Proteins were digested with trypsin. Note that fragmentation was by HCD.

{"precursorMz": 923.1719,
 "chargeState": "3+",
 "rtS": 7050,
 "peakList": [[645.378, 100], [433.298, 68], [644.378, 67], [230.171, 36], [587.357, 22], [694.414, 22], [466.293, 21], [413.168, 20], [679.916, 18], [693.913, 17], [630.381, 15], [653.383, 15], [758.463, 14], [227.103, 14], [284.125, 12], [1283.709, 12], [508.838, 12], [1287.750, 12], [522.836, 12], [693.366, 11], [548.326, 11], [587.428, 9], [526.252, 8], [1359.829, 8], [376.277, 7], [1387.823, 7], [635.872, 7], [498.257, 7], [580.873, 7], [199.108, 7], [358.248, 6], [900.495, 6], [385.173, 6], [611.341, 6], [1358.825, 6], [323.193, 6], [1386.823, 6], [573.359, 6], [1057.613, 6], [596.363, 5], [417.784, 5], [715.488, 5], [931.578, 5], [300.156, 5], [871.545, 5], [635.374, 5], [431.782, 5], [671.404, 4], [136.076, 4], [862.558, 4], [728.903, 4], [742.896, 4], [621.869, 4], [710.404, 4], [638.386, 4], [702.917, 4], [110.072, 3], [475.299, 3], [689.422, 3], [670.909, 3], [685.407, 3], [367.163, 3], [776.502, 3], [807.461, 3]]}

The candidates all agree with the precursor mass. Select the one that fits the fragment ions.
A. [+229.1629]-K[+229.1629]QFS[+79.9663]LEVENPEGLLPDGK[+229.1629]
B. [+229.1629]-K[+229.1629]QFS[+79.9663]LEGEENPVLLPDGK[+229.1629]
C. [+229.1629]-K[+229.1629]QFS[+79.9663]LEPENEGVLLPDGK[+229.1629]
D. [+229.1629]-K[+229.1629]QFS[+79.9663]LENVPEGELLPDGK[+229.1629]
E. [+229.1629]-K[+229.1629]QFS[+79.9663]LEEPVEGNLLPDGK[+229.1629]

[+229.1629]-K[+229.1629]QFS[+79.9663]LENVPEGELLPDGK[+229.1629], listed as D. How many b and y ions match? 13 for A, 12 for B, 13 for C, 16 for D and 13 for E.

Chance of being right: 99%
Peaks accounted for:
mz,ion
376.28,y1
433.30,y2
548.33,y3
645.38,y4
323.19,y4^2
758.46,y5
871.55,y6
1057.61,y8
1283.71,y10
587.43,b1
715.49,b2
358.25,b2^2
862.56,b3
431.78,b3^2
693.37,b7^2
742.90,b8^2
931.58,b4-H3PO4
466.29,b4-H3PO4^2
522.84,b5-H3PO4^2
587.36,b6-H3PO4^2
1287.75,b7-H3PO4
644.38,b7-H3PO4^2
1386.82,b8-H3PO4
693.91,b8-H3PO4^2
199.11,PE-CO internal
227.10,PE internal
284.13,PEG internal
300.16,GEL internal
413.17,PEGE internal
526.25,PEGEL internal
230.17,whole tag
694.41,b8-H3PO4^2 iso1
1387.82,b8-H3PO4 iso1